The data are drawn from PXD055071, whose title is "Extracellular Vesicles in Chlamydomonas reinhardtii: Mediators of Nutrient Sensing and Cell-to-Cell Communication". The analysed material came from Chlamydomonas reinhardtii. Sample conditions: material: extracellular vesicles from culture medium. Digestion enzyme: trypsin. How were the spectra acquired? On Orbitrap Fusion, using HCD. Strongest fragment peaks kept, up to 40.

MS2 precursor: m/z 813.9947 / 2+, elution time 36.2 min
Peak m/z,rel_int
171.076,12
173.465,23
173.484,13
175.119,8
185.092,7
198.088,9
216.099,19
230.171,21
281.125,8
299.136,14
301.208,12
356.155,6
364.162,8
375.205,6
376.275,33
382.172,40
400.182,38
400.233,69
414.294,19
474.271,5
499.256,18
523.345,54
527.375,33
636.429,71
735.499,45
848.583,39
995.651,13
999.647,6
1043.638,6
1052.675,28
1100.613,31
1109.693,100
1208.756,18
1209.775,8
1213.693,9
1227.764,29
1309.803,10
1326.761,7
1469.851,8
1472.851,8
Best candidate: [+229.1629]-ALLPLYVLDPQR [99%]
PTMs: a TMT 6/10/11-plex tag on the N-terminus
Elemental formula: C74[13C]4H128N17[15N]O19
Calculated mass: 1625.9708 Da
Precursor error: +2.5 ppm
Share of listed intensity explained: 27%
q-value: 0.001
Residues whose order the peaks leave open: P4-V7, L8-D9, P10-Q11
Ion assignments: 175.12 [y1] | 400.23 [y3] | 1100.61 [y9] | 1213.69 [y10] | 1326.76 [y11] | 301.21 [b1] | 414.29 [b2] | 527.38 [b3] | 999.65 [b7] | 1227.76 [b9] | 230.17 [intact tag]